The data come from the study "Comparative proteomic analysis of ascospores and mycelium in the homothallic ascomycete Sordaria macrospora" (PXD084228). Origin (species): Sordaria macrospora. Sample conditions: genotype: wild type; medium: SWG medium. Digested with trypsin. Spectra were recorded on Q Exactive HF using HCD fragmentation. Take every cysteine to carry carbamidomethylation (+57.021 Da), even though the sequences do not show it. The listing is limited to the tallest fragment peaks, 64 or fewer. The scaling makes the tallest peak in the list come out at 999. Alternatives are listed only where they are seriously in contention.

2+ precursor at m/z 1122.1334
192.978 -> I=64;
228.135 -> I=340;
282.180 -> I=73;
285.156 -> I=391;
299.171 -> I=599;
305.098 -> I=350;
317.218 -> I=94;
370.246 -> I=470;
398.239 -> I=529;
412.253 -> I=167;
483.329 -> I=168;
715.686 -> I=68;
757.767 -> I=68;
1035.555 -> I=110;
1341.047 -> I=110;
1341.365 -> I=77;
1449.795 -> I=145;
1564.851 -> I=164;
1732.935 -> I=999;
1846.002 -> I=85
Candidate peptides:
#1 AVGGIIPAN(deam)STLIFETELVGIK [strong]
Modifications: deamidation on N9; Error: +2.8 ppm; Intensity explained: 67%; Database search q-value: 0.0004; Protein: peptidylprolyl isomerase (SMACR_04446, A0A8S8ZUN0); Observed mass: 2242.252 Da
Ion assignments: 317.218 is y3; 1035.555 is y9; 1449.795 is y13; 1564.851 is y14; 1732.935 is y16; 1846.002 is y17; 228.135 is b3; 285.156 is b4; 398.239 is b5; 370.246 is a5; 282.180 is int IPA